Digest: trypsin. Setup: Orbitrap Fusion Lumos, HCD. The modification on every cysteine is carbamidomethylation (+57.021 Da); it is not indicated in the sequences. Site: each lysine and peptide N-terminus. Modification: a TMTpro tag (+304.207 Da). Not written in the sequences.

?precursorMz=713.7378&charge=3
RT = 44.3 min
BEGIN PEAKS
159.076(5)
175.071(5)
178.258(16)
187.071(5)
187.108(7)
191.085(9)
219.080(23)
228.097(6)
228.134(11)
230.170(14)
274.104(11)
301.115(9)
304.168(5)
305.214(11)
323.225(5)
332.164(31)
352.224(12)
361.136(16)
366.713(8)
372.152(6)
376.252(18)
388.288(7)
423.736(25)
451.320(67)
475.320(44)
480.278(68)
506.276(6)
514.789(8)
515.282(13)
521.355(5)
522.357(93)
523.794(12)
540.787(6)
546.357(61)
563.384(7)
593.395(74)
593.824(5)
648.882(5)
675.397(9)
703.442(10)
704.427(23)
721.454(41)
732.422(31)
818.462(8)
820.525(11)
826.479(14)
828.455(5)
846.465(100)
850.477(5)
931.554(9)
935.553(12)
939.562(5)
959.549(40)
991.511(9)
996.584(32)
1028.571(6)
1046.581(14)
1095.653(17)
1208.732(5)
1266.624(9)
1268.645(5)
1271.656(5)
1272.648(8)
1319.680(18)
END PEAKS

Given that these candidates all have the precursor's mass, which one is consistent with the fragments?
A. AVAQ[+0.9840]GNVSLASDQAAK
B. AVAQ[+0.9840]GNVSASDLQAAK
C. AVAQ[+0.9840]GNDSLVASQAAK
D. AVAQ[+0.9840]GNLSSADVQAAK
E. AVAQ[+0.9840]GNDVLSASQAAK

Answer: D
Looking at matched b and y ions, we get 10 for A, 10 for B, 10 for C, 15 for D and 10 for E.

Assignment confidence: 99%
Assigned peaks: int(SA) = 159.076, int(SS) = 175.071, int(Q[+0.9840]G) = 187.071, int(NL) = 228.134, int(SAD) = 274.104, int(Q[+0.9840]GN) = 301.115, whole tag = 305.214, int(SSAD) = 361.136, int(AQ[+0.9840]GN) = 372.152, b1+ = 376.252, y1+ = 451.320, b2+ = 475.320, y2+ = 522.357, b3+ = 546.357, y3+ = 593.395, b4+ = 675.397, y4-H2O+ = 703.442, y4-NH3+ = 704.427, y4+ = 721.454, b5+ = 732.422, y5+ = 820.525, b6-H2O+ = 828.455, b6+ = 846.465, a7+ = 931.554, y6+ = 935.553, b7+ = 959.549, b8-H2O+ = 1028.571, b8+ = 1046.581, b11+ = 1319.680